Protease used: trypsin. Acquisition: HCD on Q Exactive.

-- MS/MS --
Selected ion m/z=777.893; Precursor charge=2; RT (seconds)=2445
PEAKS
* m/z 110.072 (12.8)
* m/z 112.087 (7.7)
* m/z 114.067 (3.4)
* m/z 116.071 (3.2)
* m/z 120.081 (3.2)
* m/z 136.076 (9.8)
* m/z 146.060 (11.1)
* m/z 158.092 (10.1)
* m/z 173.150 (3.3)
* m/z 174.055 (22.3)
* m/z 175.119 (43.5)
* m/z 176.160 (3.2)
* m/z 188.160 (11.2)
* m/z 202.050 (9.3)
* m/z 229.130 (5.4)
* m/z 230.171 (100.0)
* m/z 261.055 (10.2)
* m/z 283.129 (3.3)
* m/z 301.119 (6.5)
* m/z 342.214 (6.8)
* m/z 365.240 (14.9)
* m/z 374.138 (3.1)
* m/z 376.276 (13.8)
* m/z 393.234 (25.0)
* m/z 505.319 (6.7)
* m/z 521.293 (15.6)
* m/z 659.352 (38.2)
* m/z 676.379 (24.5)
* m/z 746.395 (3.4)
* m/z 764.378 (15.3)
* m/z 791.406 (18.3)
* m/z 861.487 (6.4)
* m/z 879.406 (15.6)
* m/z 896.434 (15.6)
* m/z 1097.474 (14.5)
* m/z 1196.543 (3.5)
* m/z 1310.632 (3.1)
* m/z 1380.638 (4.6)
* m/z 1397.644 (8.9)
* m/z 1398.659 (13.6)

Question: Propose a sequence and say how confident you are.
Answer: [+229.1629]-YQQDDW[+31.9898]VLAR
P(correct): 90%

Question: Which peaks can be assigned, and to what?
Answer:
ion	m/z
y1+	175.119
y5+	676.379
y6+	791.406
b1+	393.234
b2+	521.293
b4+	764.378
b5+	879.406
b6+	1097.474
b7+	1196.543
y1-NH3+	158.092
y2-NH3+	229.130
y3-NH3+	342.214
y5-NH3+	659.352
a1+	365.240
imm. R-NH3	112.087
imm. Y	136.076
tag ion	230.171